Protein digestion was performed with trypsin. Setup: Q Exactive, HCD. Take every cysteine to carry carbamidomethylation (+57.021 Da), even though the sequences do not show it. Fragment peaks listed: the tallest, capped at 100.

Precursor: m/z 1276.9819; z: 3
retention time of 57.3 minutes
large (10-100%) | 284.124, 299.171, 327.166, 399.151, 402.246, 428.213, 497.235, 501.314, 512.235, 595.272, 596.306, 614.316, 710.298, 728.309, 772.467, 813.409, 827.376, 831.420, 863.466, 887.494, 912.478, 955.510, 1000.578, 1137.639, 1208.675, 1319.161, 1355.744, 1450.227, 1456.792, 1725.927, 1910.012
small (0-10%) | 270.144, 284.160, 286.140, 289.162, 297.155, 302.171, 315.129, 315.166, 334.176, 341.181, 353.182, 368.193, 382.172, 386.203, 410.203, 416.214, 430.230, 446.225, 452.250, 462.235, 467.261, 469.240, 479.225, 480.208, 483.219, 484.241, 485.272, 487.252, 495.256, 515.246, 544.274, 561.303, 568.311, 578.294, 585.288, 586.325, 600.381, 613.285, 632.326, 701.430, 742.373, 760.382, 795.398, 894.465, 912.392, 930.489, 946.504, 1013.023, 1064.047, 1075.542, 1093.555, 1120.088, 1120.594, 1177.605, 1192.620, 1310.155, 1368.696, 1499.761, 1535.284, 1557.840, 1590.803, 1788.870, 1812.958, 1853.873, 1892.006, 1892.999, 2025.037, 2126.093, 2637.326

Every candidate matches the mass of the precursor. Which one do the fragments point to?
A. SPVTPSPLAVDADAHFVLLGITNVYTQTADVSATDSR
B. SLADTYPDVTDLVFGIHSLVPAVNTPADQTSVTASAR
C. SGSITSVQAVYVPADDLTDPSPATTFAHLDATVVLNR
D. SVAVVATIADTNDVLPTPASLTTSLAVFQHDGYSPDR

C (SGSITSVQAVYVPADDLTDPSPATTFAHLDATVVLNR). Looking at matched b and y ions, we get 2 for A, 0 for B, 36 for C and 0 for D.

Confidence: firm
Marked peaks: internal-PAT (270.144), internal-PAD (284.124), internal-SIT-H2O (284.160), y2 (289.162), internal-SVQ-H2O (297.155), internal-VQA (299.171), internal-SIT (302.171), internal-SVQ (315.166), b4-H2O (327.166), internal-AVY (334.176), internal-PSPA (353.182), internal-SVQA (386.203), internal-PADD (399.151), y3 (402.246), internal-TSVQ (416.214), b5-H2O (428.213), b5 (446.225), internal-QAVY (462.235), y4 (501.314), internal-PADDL (512.235), b6-H2O (515.246), y5 (600.381), internal-PADDLT (613.285), b7-H2O (614.316), b7 (632.326), y6 (701.430), b8-H2O (742.373), b8 (760.382), y7 (772.467), b9-H2O (813.409), b9 (831.420), y16++ (863.466), y8 (887.494), b10-H2O (912.478), b10 (930.489), y18-H2O++ (946.504), y18++ (955.510), y9 (1000.578), y19++ (1013.023), b11-H2O (1075.542), b11 (1093.555), y21++ (1120.088), y21++ M+1 (1120.594), y10 (1137.639), y22++ (1177.605), b12 (1192.620), y11 (1208.675), y25-H2O++ (1310.155), y25++ (1319.161), y12 (1355.744), y26++ (1368.696), y27++ (1450.227), y13 (1456.792), y28++ (1499.761), y29++ (1535.284), y14 (1557.840), y30-NH3++ (1590.803), y16 (1725.927), y17 (1812.958), y18-H2O (1892.006), y18-NH3 (1892.999), y18 (1910.012), y19 (2025.037), y20 (2126.093), y25 (2637.326)